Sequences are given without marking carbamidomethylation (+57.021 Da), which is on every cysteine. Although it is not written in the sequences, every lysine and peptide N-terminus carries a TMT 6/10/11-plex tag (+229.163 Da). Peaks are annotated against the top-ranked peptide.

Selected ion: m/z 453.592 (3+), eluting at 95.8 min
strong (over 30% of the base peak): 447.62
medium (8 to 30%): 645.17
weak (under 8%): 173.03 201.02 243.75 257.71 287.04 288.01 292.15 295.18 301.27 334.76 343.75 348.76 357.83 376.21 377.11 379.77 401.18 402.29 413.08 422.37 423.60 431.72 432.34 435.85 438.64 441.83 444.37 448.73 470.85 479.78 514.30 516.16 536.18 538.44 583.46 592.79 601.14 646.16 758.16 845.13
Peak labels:
- 401.18: y3
- 516.16: y4
- 645.17: y5
- 758.16: y6
- 514.30: b2
- 257.71: b2++
- 301.27: b3++
- 357.83: b4++
- 422.37: b5++
- 479.78: b6++
- 536.18: b7++
- 447.62: precursor-H2O+++
- 402.29: y3 M+1
- 646.16: y5 M+1
Peptide call: FHSLEDLIR (confidence 99%)
Modified residues: only the fixed ones | Chemical formula: C59[13C]4H100N15[15N]O17 | Bonds covered: 6 of 8 | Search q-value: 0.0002 | Residues the ladder does not order: F1-H2, I8-R9

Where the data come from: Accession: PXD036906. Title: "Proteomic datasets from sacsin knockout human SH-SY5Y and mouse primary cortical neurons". The specimen is from Mus musculus. The proteins were cleaved with trypsin. Spectra were acquired by CID fragmentation. Fragment m/z values are accurate only to about 0.5.